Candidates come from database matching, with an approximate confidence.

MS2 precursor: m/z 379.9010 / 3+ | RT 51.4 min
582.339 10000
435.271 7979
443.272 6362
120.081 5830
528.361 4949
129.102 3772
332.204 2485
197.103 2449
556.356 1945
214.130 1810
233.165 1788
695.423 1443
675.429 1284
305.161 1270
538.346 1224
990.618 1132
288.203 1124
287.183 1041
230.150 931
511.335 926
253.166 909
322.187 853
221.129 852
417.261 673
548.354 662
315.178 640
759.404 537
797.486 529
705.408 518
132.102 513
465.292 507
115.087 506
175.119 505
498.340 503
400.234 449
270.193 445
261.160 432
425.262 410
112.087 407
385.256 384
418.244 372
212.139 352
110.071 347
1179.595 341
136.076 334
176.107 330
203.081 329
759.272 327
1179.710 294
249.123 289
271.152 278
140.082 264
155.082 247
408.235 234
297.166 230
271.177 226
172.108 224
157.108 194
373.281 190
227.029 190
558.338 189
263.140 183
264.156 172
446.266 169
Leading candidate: GRTKIFIRF, probability 99%
Modified residues: none
Precursor mass error: -0.6 ppm
Matched intensity: 70%
Bond coverage: 6 of 8
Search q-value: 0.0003
Species: Homo sapiens
Measured neutral mass: 1136.681 Da
Order taken from the database: G1-R2, R8-F9
Marked peaks: y2 (322.187) | y3 (435.271) | y4 (582.339) | y5 (695.423) | b2 (214.130) | b3 (315.178) | b4 (443.272) | b5 (556.356) | y2-NH3 (305.161) | y3-H2O (417.261) | y3-NH3 (418.244) | b2-NH3 (197.103) | b3-H2O (297.166) | b4-H2O (425.262) | b5-H2O (538.346) | a3 (287.183) | a5 (528.361) | internal-TK-H2O (212.139) | internal-TK (230.150) | internal-IF-CO (233.165) | internal-IF (261.160) | internal-IR (270.193) | immonium R-NH3 (112.087) | immonium F (120.081)

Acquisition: The sample was obtained from Homo sapiens. Experimental condition: material: lung tumor tissue; clinical group: non-small cell lung carcinoma; extract: MHC class I immunoprecipitation (W6/32), eluted peptides. No protease digestion was performed before the peptides were measured. Measurements were performed with orbitrap as the instrument.